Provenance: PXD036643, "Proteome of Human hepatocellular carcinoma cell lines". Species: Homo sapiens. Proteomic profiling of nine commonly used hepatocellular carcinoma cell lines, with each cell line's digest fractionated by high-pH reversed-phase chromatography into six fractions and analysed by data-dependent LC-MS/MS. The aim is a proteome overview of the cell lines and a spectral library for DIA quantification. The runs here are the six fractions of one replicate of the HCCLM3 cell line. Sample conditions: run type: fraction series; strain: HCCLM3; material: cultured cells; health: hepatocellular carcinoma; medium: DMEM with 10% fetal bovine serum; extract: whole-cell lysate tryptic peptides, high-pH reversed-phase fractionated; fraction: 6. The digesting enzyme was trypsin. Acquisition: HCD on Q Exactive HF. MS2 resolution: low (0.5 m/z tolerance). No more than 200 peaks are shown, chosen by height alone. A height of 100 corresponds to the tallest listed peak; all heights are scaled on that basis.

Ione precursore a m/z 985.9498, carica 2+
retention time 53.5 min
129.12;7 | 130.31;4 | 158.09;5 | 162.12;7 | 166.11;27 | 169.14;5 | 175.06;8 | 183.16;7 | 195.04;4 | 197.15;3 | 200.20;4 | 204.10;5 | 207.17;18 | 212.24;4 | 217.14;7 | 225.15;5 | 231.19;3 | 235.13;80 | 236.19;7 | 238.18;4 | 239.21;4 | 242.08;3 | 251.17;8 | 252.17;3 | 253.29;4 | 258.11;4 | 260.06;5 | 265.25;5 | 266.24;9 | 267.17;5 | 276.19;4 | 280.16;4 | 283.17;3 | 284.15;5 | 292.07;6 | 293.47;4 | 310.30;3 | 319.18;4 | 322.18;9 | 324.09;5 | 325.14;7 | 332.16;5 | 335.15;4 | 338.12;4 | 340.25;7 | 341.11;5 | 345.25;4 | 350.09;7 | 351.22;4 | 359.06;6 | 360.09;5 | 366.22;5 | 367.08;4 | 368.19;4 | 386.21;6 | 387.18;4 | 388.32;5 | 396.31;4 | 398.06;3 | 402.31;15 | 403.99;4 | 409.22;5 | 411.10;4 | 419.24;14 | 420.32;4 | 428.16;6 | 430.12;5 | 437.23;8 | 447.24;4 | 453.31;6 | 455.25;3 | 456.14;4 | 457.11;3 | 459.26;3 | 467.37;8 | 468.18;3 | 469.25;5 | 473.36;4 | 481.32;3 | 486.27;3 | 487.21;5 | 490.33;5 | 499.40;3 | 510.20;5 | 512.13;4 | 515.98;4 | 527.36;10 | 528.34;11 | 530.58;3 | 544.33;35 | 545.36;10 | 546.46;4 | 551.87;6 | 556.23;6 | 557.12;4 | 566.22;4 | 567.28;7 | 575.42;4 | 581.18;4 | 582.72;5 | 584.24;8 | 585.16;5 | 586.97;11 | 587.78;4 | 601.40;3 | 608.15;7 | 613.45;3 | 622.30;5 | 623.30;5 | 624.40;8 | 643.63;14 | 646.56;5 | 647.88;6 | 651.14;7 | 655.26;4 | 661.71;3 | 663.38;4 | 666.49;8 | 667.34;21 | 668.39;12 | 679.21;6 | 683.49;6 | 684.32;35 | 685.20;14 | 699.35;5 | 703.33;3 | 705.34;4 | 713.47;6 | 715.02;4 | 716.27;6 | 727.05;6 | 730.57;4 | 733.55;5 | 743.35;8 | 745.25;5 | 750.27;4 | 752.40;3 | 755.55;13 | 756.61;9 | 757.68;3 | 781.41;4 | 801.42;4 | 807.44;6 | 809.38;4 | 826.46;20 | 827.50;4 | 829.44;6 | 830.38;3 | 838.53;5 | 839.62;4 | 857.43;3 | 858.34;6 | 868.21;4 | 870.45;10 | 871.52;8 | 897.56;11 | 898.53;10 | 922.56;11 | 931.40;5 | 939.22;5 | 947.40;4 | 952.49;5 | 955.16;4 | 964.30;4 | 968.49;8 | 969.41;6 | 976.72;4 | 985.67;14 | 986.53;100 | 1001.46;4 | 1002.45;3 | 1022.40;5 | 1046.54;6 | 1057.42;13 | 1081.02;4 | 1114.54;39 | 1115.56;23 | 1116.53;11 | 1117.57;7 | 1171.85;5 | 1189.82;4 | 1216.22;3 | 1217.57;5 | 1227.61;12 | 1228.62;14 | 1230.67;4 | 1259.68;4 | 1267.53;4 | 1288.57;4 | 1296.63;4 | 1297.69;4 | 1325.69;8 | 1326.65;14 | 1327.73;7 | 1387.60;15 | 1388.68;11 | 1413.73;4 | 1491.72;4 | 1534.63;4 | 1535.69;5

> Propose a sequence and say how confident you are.
PHSDFC[+57.0215]LGC[+57.0215]AAAPPAPFR
How sure: almost certain, 99%

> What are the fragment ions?
175.06,y1
207.17,a2
217.14,b2-H2O
235.13,b2
322.18,b3 or y2
402.31,y3-NH3
409.22,a4
419.24,y3
420.32,y3 M+1
437.23,b4
490.33,y4
556.23,a5
566.22,b5-H2O
584.24,b5
666.49,y6-H2O
667.34,y6-NH3
668.39,y6-NH3 M+1
684.32,y6
685.20,y6 M+1
716.27,a6
755.55,y7
826.46,y8
827.50,y8 M+1
829.44,a7
857.43,b7
897.56,y9
1057.42,y10
1114.54,y11
1115.56,y11 M+1
1227.61,y12
1387.60,y13
1388.68,y13 M+1

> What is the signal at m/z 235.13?
The m/z 235.13 peak is b2, meaning the first 2 residues (PH), charge 1+.